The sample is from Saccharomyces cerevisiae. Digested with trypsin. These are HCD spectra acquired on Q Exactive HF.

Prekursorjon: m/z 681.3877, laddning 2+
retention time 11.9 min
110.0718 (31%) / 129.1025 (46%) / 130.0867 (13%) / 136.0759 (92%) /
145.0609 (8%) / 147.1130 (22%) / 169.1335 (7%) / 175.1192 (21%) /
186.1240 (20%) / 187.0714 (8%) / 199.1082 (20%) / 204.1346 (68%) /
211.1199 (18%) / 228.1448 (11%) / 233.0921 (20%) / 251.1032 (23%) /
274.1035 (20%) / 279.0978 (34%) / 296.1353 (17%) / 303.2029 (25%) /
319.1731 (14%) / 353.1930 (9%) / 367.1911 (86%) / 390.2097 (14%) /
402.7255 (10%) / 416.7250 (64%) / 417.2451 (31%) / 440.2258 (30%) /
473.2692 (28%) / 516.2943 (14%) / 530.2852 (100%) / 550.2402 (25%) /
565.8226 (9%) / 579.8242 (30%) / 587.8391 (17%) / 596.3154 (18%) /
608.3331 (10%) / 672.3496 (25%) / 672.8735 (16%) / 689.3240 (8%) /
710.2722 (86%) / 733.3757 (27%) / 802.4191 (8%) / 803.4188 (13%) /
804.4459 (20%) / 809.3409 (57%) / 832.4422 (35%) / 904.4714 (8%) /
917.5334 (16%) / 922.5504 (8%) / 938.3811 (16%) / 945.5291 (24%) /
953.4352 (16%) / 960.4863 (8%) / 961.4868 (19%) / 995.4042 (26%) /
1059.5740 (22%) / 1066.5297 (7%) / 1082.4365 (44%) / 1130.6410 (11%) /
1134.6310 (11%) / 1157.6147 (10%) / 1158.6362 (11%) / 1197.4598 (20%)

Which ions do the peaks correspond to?
- 147.1130: y_1+ +K
- 204.1346: y_2+ +G
- 303.2029: y_3+ +V
- 417.2451: y_4+ +N
- 922.5504: y_9+
- 1134.6310: y_11+ +PD
- 228.1448: b_2+ +AR
- 440.2258: b_4+ +PD
- 596.3154: b_6+ +GV
- 733.3757: b_7+ +H
- 367.1911: b_7++
- 832.4422: b_8+ +V
- 416.7250: b_8++
- 945.5291: b_9+ +I
- 473.2692: b_9++
- 1059.5740: b_10+ +N
- 530.2852: b_10++
- 1158.6362: b_11+ +V
- 579.8242: b_11++
- 608.3331: b_12++ +G
- 129.1025: y_1-H2O+
- 130.0867: y_1-NH3+
- 186.1240: y_2-H2O+
- 211.1199: b_2-NH3+
- 804.4459: a_8+
- 917.5334: a_9+
- 1130.6410: a_11+
- 672.8735: parent-NH3++
- 110.0718: imm. H

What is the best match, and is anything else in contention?
ARPDGVHVINVGK
Assignment confidence: very strong

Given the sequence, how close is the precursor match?
Calc. m/z 681.3860, error +2.4 ppm.

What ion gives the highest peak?
m/z 530.2852 corresponds to b_10++, i.e. the first 10 residues (ARPDGVHVIN), charge 2+.

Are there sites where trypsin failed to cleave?
Zero missed sites.

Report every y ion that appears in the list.
y1, y2, y3, y4, y9 and y11.